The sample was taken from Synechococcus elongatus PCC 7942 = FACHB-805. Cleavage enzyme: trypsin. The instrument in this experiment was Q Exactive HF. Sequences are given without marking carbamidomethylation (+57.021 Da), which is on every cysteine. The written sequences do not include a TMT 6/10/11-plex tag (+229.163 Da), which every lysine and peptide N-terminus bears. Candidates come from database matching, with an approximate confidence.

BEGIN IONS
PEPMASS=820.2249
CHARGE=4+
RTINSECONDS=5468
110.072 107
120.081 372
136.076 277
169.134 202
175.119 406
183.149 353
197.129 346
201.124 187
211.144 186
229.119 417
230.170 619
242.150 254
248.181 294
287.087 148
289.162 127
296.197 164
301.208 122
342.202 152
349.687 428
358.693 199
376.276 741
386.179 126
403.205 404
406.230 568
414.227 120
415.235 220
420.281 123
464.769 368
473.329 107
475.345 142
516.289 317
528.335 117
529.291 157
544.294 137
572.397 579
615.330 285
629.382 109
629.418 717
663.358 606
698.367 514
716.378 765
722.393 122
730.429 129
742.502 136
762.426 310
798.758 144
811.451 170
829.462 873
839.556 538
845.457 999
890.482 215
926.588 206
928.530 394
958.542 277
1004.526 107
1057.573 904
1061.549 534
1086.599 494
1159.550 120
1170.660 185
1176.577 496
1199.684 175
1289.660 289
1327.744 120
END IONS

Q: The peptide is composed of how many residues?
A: Its length is 27 residues.

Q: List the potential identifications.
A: ALNTTDIQIQLNSNTSPVVLSPLGPVK (confidence 99%)

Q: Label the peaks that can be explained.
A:
y1 +K 376.276
y2 +V 475.345
y3 +P 572.397
y4 +G 629.418
y5 +L 742.502
y6 +P 839.556
y6++ 420.281
y7 +S 926.588
b1 +A 301.208
b3 +LN 528.335
b4 +T 629.382
b5 +T 730.429
b6 +D 845.457
b7 +I 958.542
b8 +Q 1086.599
b9 +I 1199.684
b10 +Q 1327.744
int. PVV 296.197
tag ion 230.170

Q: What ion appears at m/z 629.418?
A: m/z 629.418 represents y4, namely the last 4 residues (GPVK), charge 1+.